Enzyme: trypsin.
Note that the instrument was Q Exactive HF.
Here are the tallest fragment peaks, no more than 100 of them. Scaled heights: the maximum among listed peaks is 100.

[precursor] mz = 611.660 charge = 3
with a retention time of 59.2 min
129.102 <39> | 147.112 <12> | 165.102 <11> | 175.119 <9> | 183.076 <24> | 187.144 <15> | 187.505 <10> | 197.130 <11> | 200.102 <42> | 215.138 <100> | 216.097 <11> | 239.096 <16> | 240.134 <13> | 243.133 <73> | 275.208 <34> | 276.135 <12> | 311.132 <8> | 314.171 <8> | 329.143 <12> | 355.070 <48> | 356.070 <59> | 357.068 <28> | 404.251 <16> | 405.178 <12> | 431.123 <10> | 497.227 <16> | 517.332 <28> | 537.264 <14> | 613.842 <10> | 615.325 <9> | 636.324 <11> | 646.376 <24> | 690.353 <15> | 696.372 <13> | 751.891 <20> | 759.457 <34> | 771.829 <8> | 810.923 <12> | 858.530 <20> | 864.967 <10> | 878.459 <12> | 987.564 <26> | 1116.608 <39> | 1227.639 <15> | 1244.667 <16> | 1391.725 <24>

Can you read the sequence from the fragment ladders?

Since the precursor at m/z 611.660 has charge 3+, its neutral mass is 1831.958 Da.

From the C-terminus, the y series, with water plus one proton (19.018) as its origin:
y1 147.112: +128.094 = K
y2 275.208: +128.096 = K
y3 404.251: +129.043 = E
y4 517.332: +113.081 = L/I
y5 646.376: +129.044 = E
y6 759.457: +113.081 = L/I
y7 858.530: +99.073 = V
y8 987.564: +129.034 = E
y9 1116.608: +129.044 = E
y10 1244.667: +128.059 = Q
y11 1391.725: +147.058 = F
Gap between the last y ion and the whole peptide (MH+): 441.24 = an unassigned stretch

b ions, from the N-terminus, starting at a proton (1.007):
b2 243.133: +242.126 = a gap that fits E + L/I, or K + N (order open)
b3 314.171: +71.038 = A

Between the cleavages of b 314.171 and y 1391.725, by the precursor mass: 128.08 = Q

What the steps support is [242.126]AQFQEEVLELEKK; they leave the rest open. Any L could be I.

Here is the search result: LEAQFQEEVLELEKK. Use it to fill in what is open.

Gap 242.126 -> LE (242.127)
Peptide mass: 1831.957 Da (calculated).

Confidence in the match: secure, 99%
Fragment ions:
147.112,y_1
275.208,y_2
404.251,y_3
517.332,y_4
646.376,y_5
759.457,y_6
858.530,y_7
987.564,y_8
1116.608,y_9
1244.667,y_10
1391.725,y_11
696.372,y_11++
243.133,b_2
314.171,b_3
129.102,y_1-H2O
1227.639,y_10-NH3
751.891,y_12-NH3++
215.138,a_2
200.102,int. AQ
276.135,int. QF
311.132,int. EAQ-H2O
329.143,int. EAQ
405.178,int. FQE